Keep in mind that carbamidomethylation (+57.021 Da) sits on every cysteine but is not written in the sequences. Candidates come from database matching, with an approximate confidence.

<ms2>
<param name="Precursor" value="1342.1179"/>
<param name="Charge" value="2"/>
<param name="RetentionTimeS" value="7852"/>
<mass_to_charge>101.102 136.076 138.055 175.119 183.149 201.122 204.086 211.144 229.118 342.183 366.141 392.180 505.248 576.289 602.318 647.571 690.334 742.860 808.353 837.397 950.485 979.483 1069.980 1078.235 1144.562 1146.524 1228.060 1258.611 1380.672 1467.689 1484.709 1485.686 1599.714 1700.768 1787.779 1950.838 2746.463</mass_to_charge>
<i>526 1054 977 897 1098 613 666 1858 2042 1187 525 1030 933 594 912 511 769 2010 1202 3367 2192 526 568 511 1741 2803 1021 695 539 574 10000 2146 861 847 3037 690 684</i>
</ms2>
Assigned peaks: 175.12 y1, 576.29 y4, 690.33 y5, 837.40 y6, 950.49 y7, 1144.56 y9, 1258.61 y10, 1484.71 y12, 742.86 y12²⁺, 1599.71 y13, 1700.77 y14, 1787.78 y15, 1950.84 y16, 1146.52 y19²⁺, 1228.06 y20²⁺, 229.12 b2, 392.18 b3, 602.32 b5, 1467.69 y12-NH3, 201.12 a2, 183.15 internal PI-CO, 211.14 internal PI, 342.18 internal PIM, 505.25 internal YPIM, 136.08 Imm-Y
Sequence: VEYPIMYSTDPENGHIFNCIQR
Conf.: confident, 99%
Runners-up: none
Error: +0.2 ppm
Share of listed intensity explained: 82%
Backbone bonds with an ion: 15 of 21
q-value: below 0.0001
Taxon: Homo sapiens
Measured neutral mass: 2682.221 Da
Order not shown by the fragments: V1-E2, P4-I5, P11-E12, G14-H15, C19-Q21

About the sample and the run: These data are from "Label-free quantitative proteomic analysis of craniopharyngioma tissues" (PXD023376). The sample under study is from Homo sapiens. Sample details: material: tumor tissue; clinical group: adamantinomatous craniopharyngioma. Digestion was done with trypsin. The instrument was Q Exactive Plus, and the fragmentation method was HCD.